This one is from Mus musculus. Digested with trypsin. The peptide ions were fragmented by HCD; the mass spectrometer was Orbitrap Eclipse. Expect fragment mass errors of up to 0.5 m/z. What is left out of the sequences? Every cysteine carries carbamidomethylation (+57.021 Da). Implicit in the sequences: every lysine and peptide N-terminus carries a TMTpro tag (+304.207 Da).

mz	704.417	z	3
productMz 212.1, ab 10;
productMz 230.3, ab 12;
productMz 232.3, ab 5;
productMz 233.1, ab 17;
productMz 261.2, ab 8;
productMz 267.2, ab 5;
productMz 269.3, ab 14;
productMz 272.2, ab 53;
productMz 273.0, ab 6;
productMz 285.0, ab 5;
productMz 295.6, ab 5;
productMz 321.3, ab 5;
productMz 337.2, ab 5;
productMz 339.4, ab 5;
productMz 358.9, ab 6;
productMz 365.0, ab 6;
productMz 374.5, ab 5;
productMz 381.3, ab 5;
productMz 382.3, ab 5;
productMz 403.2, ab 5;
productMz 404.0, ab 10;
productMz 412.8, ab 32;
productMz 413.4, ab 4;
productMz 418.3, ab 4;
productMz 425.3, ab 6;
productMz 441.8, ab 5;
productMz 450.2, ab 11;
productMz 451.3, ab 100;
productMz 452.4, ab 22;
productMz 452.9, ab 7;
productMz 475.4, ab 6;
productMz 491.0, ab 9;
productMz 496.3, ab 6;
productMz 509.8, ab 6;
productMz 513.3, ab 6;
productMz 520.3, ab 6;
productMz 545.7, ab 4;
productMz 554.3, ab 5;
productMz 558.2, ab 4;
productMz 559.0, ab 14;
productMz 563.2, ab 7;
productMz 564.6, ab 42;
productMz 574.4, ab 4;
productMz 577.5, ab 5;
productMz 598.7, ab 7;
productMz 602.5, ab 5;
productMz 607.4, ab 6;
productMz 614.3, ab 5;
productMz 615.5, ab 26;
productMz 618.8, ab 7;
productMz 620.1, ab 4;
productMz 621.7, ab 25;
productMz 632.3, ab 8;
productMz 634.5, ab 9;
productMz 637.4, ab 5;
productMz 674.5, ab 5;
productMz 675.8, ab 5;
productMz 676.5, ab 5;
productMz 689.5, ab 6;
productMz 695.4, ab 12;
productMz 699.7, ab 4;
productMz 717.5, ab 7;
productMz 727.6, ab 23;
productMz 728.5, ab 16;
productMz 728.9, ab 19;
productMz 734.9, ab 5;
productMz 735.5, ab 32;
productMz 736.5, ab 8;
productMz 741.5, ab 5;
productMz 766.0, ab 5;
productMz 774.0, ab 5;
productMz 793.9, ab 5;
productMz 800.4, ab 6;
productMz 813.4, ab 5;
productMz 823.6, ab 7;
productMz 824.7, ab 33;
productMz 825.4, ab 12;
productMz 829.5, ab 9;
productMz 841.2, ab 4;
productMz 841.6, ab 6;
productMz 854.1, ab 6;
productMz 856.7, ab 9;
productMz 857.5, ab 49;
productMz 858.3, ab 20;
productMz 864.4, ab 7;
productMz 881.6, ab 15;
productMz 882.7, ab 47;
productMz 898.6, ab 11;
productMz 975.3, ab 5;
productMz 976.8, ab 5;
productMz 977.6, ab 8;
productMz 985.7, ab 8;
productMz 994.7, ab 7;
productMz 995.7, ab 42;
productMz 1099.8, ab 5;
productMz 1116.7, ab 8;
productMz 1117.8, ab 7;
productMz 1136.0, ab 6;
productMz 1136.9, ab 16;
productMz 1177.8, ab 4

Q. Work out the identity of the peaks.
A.
451.3 → y(1)
452.4 → y(1)+i
559.0 → y(8)²⁺
564.6 → y(2)
615.5 → y(9)²⁺
621.7 → y(3)
634.5 → b(3)
735.5 → y(4) or b(4)
882.7 → b(5)
977.6 → b(6)-H2O
995.7 → b(6)
1116.7 → y(8)
1117.8 → y(8)+i

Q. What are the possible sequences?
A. SLETFLPNGINGIK, firm